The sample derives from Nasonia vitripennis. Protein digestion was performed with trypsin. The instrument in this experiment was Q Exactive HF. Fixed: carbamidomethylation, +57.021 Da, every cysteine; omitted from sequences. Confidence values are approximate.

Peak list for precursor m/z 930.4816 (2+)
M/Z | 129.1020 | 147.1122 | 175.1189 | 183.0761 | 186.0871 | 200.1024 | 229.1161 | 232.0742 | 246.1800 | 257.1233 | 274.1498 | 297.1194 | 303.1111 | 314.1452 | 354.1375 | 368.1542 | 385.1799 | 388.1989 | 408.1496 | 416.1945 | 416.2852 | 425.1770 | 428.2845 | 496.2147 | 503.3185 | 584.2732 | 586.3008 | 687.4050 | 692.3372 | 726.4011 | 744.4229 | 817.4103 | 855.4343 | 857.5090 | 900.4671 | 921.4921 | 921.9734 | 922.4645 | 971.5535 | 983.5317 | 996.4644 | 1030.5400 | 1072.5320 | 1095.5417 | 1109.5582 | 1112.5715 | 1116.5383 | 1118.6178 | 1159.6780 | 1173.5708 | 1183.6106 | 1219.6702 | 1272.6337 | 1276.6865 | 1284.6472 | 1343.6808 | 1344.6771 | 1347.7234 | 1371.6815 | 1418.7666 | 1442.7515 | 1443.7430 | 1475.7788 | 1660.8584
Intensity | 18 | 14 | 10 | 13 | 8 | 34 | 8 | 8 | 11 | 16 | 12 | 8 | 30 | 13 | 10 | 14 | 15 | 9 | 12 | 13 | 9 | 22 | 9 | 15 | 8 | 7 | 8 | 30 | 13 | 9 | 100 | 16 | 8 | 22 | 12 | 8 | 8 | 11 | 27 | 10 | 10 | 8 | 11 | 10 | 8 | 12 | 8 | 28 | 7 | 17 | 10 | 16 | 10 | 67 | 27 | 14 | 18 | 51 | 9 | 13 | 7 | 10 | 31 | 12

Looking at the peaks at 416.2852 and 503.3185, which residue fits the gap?
For a gap of 87.0333, the match is serine (S), with residue mass 87.0320.

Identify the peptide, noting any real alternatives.
AQGQGAAGTFNIGPSSGIVK
Match confidence: near certain

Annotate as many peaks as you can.
129.1020 is y1-H2O, 147.1122 is y1, 183.0761 is b2-NH3, 186.0871 is int(QG), 200.1024 is b2, 246.1800 is y2, 257.1233 is b3, 314.1452 is int(QGQ), 368.1542 is b4-NH3, 385.1799 is b4, 416.2852 is y4, 425.1770 is b5-NH3, 496.2147 is b6-NH3, 503.3185 is y5, 584.2732 is b7, 687.4050 is y7, 744.4229 is y8, 857.5090 is y9, 921.9734 is parent-NH3²⁺, 971.5535 is y10, 1116.5383 is b12, 1118.6178 is y11, 1173.5708 is b13, 1219.6702 is y12, 1276.6865 is y13, 1347.7234 is y14, 1418.7666 is y15, 1475.7788 is y16, 1660.8584 is y18

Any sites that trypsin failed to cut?
None present.

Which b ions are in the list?
b2, b3, b4, b7, b12 and b13.